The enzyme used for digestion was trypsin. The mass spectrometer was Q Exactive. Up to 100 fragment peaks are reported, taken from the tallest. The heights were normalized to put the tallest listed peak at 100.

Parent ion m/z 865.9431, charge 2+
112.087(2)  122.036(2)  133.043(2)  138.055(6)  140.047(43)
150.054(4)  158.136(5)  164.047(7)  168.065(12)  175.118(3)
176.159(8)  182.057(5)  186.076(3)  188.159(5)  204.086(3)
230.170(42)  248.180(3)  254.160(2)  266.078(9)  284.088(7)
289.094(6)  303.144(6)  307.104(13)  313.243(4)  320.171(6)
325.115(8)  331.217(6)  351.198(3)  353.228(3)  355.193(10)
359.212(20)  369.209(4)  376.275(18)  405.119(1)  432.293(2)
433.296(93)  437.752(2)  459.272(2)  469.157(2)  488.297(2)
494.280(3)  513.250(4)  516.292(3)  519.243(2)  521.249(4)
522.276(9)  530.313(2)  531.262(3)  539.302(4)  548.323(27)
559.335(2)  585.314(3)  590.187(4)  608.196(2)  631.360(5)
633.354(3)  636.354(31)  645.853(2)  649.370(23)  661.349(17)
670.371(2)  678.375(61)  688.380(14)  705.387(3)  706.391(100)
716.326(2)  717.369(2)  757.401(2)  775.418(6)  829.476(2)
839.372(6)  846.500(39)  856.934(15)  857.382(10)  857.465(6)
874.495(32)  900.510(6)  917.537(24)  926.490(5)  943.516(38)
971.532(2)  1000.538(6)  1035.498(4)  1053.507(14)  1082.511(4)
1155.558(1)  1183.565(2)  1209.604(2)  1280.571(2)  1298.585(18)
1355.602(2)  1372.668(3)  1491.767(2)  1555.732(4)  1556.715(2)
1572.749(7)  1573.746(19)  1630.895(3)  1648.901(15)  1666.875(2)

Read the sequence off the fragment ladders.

Precursor: m/z 865.9431; charge: 2+; neutral mass: 1729.872 Da.

y series from the C-terminal end, starting value H2O + H+ (19.018):
y1 376.275: +357.257 = K(+229.16)
y2 433.296: +57.021 = G
y3 548.323: +115.027 = D
y4 649.370: +101.047 = T
y5 706.391: +57.021 = G
y6 857.382: +150.991 = C(+47.98)
y8 1053.507: +196.125 = tentatively P + V, order unknown
y9 1209.604: +156.097 = R
y10 1372.668: +163.064 = Y
Beyond the last y ion, up to the whole peptide (MH+): 358.21 = E with the terminal +229.16

The b series goes from the N-terminus, and its starting value is a proton (1.007):
b1 359.212: +358.205 = E with the terminal +229.16
b2 522.276: +163.064 = Y
b3 678.375: +156.099 = R
b5 874.495: +196.120 = tentatively P + V, order unknown
b? 1082.511: +208.016 = a stretch of undetermined residues
b? 1183.565: +101.054 = T
b? 1298.585: +115.020 = D
b? 1355.602: +57.017 = G
From the final b ion to the whole peptide (MH+ minus water): 357.27 = K(+229.16)

Partial sequence: [TMT6plex]-EYR[gap 196.120]C[Trioxidation]GTDGK[TMT6plex].

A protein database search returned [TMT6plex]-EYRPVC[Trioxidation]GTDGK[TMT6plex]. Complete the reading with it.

PV accounts for the 196.120 gap (calc. 196.121).
Peptide mass: 1729.871 Da (calculated).

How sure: 90%
Fragment assignments: 706.391 = y5 | 433.296 = y2 | 678.375 = b3 | 230.170 = cleaved tag | 846.500 = a5 | 874.495 = b5 | 548.323 = y3 | 649.370 = y4 | 359.212 = b1 | 376.275 = y1 | 1298.585 = b9 | 661.349 = b3-NH3 | 856.934 = parent-H2O++ | 688.380 = y5-H2O | 1053.507 = y8 | 857.382 = y6 | 522.276 = b2 | 331.217 = a1 | 839.372 = y6-H2O | 857.465 = b5-NH3 | 320.171 = int YR | 631.360 = y4-H2O | 1082.511 = b7 | 1035.498 = y8-H2O | 513.250 = b6++ | 516.292 = int YRPV | 494.280 = a2 | 1372.668 = y10 | 353.228 = int RPV | 1280.571 = b9-H2O | 1183.565 = b8 | 112.087 = imm. R-NH3 | 530.313 = y3-H2O | 254.160 = int RP | 1355.602 = b10 | 437.752 = b5++ | 1209.604 = y9 | 1155.558 = a8